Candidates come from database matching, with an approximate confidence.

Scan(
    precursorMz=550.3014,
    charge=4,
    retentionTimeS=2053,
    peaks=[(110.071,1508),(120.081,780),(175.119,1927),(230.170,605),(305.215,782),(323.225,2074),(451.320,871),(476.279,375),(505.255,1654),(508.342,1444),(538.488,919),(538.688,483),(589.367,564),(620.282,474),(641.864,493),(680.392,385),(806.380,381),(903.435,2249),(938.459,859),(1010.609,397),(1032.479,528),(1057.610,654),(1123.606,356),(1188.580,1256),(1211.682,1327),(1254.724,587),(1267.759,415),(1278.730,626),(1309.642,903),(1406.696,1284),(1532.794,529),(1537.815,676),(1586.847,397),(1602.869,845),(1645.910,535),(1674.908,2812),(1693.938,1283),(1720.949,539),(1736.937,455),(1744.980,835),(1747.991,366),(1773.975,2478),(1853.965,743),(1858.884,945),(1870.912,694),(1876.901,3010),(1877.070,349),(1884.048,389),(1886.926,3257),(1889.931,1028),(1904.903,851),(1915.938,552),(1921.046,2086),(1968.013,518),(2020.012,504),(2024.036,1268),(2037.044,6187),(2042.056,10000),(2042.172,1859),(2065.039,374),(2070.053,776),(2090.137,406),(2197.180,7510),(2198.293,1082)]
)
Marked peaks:
y1 +R 175.119
y4 +C[+57.0215]VA 505.255
y5 +N[+0.9840] 620.282
y7 +SV 806.380
y8 +P 903.435
y9 +E 1032.479
y10 +R 1188.580
b4 1010.609
b10 1693.938
b11 +C[+57.0215] 1853.965
b6-NH3 1278.730
tag ion 305.215
Peptide: [+304.2071]-K[+304.2071]GTDREPSVN[+0.9840]C[+57.0215]VAR, 99%
Mods: a TMTpro tag on the N-terminus, a TMTpro tag on K1, deamidation on N10 and carbamidomethylation on C11; Theoretical neutral mass: 2197.1770 Da; Measured neutral mass: 2197.176 Da; Residues whose order the peaks leave open: K1-D4, S8-V9, V12-A13

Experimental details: Species sampled: Rattus norvegicus. Experimental condition: material: hippocampus; time: young adult (8 weeks old at start); tmt mix: ethanol gavage and water gavage rats; fraction: 2. Digestion protease: trypsin. Instrument used: Q Exactive HF.